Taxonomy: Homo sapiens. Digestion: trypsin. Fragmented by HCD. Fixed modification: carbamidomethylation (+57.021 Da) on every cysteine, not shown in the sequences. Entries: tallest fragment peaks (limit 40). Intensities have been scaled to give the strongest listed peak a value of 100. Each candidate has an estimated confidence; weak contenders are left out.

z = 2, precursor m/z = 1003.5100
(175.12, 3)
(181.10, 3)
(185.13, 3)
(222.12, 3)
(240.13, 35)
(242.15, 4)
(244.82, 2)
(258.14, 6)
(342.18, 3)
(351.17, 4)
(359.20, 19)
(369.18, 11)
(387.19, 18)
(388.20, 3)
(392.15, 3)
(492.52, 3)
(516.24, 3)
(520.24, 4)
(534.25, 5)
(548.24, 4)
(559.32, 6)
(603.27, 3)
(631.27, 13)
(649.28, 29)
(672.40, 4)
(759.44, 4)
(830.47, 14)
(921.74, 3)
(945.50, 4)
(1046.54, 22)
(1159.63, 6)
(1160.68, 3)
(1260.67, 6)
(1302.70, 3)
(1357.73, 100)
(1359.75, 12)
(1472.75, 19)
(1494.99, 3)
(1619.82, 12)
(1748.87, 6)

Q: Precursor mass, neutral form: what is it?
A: 2005.005 Da, calculated as (m/z − 1.00728) × 2.

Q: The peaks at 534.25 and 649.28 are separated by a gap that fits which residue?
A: A difference of 115.03 is observed; it matches aspartate (D), residue mass 115.03.

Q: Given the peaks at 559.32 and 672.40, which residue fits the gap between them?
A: A gap of 113.08 fits leucine or isoleucine (L/I), residue mass 113.08.

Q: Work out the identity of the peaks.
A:
175.12,y1
359.20,y3
559.32,y5
672.40,y6
759.44,y7
830.47,y8
945.50,y9
1046.54,y10
1159.63,y11
1260.67,y12
1357.73,y13
1472.75,y14
1619.82,y15
1748.87,y16
258.14,b2
387.19,b3
534.25,b4
649.28,b5
342.18,y3-NH3
240.13,b2-H2O
369.18,b3-H2O
516.24,b4-H2O
631.27,b5-H2O
392.15,int EFD
520.24,int KEFD

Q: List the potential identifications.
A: Q[Deamidated]KEFDPTITDASLSLPSR (99%)

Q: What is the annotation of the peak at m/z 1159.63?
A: m/z: 1159.63 | Ion: y11 | Description: the last 11 residues (ITDASLSLPSR), charge 1+

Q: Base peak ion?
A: Ion: y13. m/z: 1357.73. Corresponds to the last 13 residues (PTITDASLSLPSR), charge 1+.

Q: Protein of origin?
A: Caldesmon (CALD1, Q05682), residues 118 to 135.